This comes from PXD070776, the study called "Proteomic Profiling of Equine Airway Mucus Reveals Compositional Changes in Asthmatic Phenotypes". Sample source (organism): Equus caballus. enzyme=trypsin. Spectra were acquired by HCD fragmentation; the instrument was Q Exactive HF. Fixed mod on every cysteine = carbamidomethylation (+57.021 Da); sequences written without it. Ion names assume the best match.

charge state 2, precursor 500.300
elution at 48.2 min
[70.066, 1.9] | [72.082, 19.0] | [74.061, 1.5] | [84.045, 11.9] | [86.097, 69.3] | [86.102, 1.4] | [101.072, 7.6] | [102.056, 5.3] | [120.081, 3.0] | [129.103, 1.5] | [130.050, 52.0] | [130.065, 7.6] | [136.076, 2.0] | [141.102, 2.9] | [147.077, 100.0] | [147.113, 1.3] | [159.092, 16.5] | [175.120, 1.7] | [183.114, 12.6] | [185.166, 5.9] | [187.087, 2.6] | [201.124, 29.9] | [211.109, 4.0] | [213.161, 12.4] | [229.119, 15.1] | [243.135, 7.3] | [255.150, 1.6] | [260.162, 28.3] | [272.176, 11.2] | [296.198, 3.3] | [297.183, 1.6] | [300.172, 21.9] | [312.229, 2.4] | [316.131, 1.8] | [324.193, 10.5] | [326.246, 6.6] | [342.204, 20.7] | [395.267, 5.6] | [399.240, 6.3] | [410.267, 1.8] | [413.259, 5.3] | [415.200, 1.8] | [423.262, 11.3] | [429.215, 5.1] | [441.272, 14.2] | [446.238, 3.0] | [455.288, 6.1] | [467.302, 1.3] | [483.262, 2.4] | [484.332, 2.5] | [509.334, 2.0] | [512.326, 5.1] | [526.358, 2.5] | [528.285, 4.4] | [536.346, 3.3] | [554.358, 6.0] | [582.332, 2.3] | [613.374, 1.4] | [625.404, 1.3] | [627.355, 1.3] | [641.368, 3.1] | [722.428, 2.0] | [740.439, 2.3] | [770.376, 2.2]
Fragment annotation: immonium V = 72.082, immonium E-18 = 84.045, immonium L/I = 86.097, immonium Q = 101.072, a1 = 102.056, y1-17 = 130.050, y1 = 147.077, immonium W = 159.092, internal VL-28 = 185.166, a2 = 201.124, b2-18 = 211.109, internal VL = 213.161, b2 = 229.119, y2-17 = 243.135, y2 = 260.162, internal LW-28 = 272.176, internal LW = 300.172, internal VLV = 312.229, b3-18 = 324.193, internal LVL = 326.246, b3 = 342.204, internal VLW = 399.240, internal LWL = 413.259, b4-18 = 423.262, y3-17 = 429.215, b4 = 441.272, y3 = 446.238, internal LVLW = 512.326, b5-18 = 536.346, b5 = 554.358, y5-17 = 641.368, b6-18 = 722.428, b6 = 740.439
Peptide: EVLVLWLQ (high)
Theoretical neutral mass: 998.5801 Da; Cleavages seen: 6 of 7; Neutral mass: 998.585 Da; Termini: one end was not made by the enzyme